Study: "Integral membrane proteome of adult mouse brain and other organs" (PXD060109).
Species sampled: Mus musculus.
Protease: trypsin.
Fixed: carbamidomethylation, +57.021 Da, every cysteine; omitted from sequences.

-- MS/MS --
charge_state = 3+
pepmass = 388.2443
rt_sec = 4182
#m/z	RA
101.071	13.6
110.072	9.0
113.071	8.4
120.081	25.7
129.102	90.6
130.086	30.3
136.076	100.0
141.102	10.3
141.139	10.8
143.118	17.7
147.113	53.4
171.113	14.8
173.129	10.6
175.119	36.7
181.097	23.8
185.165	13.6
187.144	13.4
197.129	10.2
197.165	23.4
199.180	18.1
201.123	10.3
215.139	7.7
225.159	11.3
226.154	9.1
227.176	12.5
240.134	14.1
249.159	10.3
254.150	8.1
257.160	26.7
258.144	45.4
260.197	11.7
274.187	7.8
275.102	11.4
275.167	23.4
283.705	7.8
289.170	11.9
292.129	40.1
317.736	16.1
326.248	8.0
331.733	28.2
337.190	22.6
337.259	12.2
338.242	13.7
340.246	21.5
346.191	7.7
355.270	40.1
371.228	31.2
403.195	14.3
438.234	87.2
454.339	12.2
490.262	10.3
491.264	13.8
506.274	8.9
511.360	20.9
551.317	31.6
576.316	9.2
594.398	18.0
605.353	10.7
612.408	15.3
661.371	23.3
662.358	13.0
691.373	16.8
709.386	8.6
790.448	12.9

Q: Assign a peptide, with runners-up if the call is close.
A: KLLVGTLYQK
Assignment confidence: confident, 99%

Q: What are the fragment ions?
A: {"Imm-Q": 101.071, "y1-H2O": 129.102, "y1-NH3": 130.086, "Imm-Y": 136.076, "y1": 147.113, "internal TL-CO": 187.144, "internal TL-H2O": 197.129, "internal LL-CO": 199.180, "internal TL": 215.139, "b2-NH3": 225.159, "internal LL": 227.176, "y2-H2O": 257.160, "y2-NH3": 258.144, "internal YQ": 292.129, "b3-H2O": 337.259, "b3-NH3": 338.242, "y6-H2O++": 346.191, "b3": 355.270, "internal LVGT": 371.228, "y3": 438.234, "b4": 454.339, "b5": 511.360, "y4": 551.317, "b6-H2O": 594.398, "b6": 612.408, "y6-H2O": 691.373, "y6": 709.386, "y7-H2O": 790.448}

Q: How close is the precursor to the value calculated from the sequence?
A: The expected m/z is 388.2447, making the error -0.9 ppm.